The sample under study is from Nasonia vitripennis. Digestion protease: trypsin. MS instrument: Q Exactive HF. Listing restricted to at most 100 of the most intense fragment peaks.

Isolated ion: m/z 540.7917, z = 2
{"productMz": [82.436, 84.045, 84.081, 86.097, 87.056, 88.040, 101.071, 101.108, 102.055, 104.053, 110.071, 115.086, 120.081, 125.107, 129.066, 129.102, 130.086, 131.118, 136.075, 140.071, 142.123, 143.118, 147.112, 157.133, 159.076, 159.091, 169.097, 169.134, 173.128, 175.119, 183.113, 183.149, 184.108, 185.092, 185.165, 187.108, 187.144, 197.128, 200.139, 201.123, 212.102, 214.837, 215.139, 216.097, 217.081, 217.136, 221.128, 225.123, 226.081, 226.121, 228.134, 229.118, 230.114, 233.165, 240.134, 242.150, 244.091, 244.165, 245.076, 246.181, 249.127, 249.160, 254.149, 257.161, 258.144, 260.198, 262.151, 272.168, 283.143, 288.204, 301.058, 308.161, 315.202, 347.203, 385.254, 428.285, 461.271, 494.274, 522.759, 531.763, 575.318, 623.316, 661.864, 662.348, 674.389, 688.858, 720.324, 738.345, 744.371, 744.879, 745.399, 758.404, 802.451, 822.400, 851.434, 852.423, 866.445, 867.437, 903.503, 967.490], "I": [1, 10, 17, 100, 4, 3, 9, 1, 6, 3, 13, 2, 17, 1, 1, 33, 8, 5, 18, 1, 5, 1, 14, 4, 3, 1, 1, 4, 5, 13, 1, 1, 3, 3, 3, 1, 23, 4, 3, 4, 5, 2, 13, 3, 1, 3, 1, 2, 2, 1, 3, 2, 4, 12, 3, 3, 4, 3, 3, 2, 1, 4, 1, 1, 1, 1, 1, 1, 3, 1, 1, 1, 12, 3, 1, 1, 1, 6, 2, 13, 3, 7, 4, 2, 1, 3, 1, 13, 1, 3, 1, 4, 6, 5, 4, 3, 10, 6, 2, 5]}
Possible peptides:
* ITGAYM(+15.99)LPAK 0.99
Mods: oxidation on M6 | Calculated monoisotopic mass: 1079.5685 Da | Intensity explained: 49% | Bonds covered: 6 of 9 | Species: Nasonia vitripennis | Order not fixed by the main ion series: G3-Y5, P8-A9
Peak annotations: K-NH3 immonium 84.08; L/I immonium 86.10; K immonium 101.11; M immonium 104.05; y_1-H2O 129.10; y_1-NH3 130.09; Y immonium 136.08; y_1 147.11; a_2 187.14; b_2-H2O 197.13; y_2-H2O 200.14; y_2-NH3 201.12; b_2 215.14; a_3 244.17; b_3-H2O 254.15; y_3 315.20; y_4 428.29; y_5 575.32; y_6-CH4SO 674.39; y_8 866.45; y_9 967.49
Probable co-eluting peptide: QTIDEFATR (2+), giving y_1 175.12; b_2 230.11; y_3 347.20; y_4 494.27; y_5 623.32; y_6 738.35